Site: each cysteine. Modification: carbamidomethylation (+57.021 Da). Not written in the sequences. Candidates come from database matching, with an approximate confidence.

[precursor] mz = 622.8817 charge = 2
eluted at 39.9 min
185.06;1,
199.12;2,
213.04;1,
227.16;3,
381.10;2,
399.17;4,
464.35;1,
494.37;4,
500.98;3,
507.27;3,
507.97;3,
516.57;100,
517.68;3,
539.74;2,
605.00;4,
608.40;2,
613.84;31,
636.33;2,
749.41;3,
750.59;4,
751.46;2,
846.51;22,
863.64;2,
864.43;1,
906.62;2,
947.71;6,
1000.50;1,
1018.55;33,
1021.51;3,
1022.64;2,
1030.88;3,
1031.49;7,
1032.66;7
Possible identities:
1. IIATPTAIGFLK (probable, 90%)
Mods: none | Elemental formula: C60H101N13O15 | Calculated mass: 1243.7540 Da | Share of listed intensity explained: 37% | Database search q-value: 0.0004 | Neutral mass: 1243.749 Da
Explained peaks:
185.06;1 ?,
199.12;2 a2,
213.04;1 ?,
227.16;3 b2,
381.10;2 ?,
399.17;4 b4,
464.35;1 y4,
494.37;4 ?,
500.98;3 ?,
507.27;3 ?,
507.97;3 ?,
516.57;100 ?,
517.68;3 ?,
539.74;2 ?,
605.00;4 ?,
608.40;2 ?,
613.84;31 prec-H2O²⁺,
636.33;2 ?,
749.41;3 y7,
750.59;4 ?,
751.46;2 ?,
846.51;22 y8,
863.64;2 ?,
864.43;1 ?,
906.62;2 ?,
947.71;6 ?,
1000.50;1 ?,
1018.55;33 y10,
1021.51;3 ?,
1022.64;2 ?,
1030.88;3 ?,
1031.49;7 ?,
1032.66;7 ?

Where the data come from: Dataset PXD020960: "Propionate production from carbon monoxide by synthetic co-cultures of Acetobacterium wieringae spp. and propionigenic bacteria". The study's record names Acetobacterium wieringae and Anaerotignum neopropionicum DSM 3847. Experimental condition: strain: Acetobacterium wieringae strain JM + Anaerotignum neopropionicum DSM 3847; material: cell pellet; treatment: carbon monoxide with 20 mM acetate; medium: basal medium with 1 mM formate, 0.1 g/L yeast extract, 20 mM acetate, CO/N2/CO2 (50:30:20) headspace; time: day 15; extract: SDS lysate, in-gel trypsin digest; fraction: gel slice 1. Proteins were digested with trypsin. Fragmentation was carried out by CID, with LTQ Orbitrap as the instrument. Fragment m/z values are accurate only to about 0.5.